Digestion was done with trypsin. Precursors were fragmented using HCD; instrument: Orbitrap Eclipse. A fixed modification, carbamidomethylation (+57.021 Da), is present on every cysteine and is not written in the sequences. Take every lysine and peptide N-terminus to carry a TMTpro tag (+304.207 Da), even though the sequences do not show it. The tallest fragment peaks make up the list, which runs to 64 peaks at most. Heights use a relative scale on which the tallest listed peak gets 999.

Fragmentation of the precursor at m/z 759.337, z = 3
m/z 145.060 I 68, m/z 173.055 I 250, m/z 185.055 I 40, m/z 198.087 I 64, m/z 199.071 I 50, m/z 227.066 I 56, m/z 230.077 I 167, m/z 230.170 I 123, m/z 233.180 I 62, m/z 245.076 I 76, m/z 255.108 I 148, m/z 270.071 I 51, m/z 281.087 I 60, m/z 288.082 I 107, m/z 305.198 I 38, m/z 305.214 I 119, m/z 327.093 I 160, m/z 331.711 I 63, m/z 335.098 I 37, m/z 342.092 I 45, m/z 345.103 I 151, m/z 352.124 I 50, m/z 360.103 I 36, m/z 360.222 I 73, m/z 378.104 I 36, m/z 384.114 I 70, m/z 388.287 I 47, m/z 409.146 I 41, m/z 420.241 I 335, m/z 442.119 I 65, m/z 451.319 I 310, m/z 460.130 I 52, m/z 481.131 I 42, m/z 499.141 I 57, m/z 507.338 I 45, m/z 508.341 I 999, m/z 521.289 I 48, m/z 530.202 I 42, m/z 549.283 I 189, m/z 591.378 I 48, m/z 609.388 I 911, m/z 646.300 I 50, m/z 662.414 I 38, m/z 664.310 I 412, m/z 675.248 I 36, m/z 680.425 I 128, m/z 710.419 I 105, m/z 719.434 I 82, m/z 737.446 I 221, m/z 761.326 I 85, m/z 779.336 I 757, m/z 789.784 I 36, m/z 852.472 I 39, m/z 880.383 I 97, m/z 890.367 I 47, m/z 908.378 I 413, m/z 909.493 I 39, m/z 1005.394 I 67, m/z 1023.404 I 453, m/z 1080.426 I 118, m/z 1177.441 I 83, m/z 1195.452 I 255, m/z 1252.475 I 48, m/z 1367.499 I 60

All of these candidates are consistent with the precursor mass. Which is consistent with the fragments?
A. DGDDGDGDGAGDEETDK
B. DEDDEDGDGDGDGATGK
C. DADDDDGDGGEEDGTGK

(B)
Matched ions (b and y): 2 for A, 18 for B and 5 for C.

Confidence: secure, 99%
Peak assignments:
| m/z | ion |
|---|---|
| 145.06 | int DG-CO |
| 173.06 | int DG |
| 227.07 | int ED-H2O |
| 230.08 | int GDG |
| 245.08 | int ED |
| 288.08 | int DGD |
| 305.20 | y3++ |
| 305.21 | tag ion |
| 331.71 | y4-H2O++ |
| 342.09 | int EDD-H2O |
| 345.10 | int DGDG |
| 360.10 | int EDD |
| 360.22 | y5-H2O++ |
| 420.24 | b1 |
| 451.32 | y1 |
| 508.34 | y2 |
| 521.29 | a2 |
| 549.28 | b2 |
| 591.38 | y3-H2O |
| 609.39 | y3 |
| 646.30 | b3-H2O |
| 662.41 | y4-H2O |
| 664.31 | b3 |
| 680.43 | y4 |
| 719.43 | y5-H2O |
| 737.45 | y5 |
| 761.33 | b4-H2O |
| 779.34 | b4 |
| 852.47 | y6 |
| 880.38 | a5 |
| 890.37 | b5-H2O |
| 908.38 | b5 |
| 909.49 | y7 |
| 1005.39 | b6-H2O |
| 1023.40 | b6 |
| 1080.43 | b7 |
| 1177.44 | b8-H2O |
| 1195.45 | b8 |
| 1252.48 | b9 |
| 1367.50 | b10 |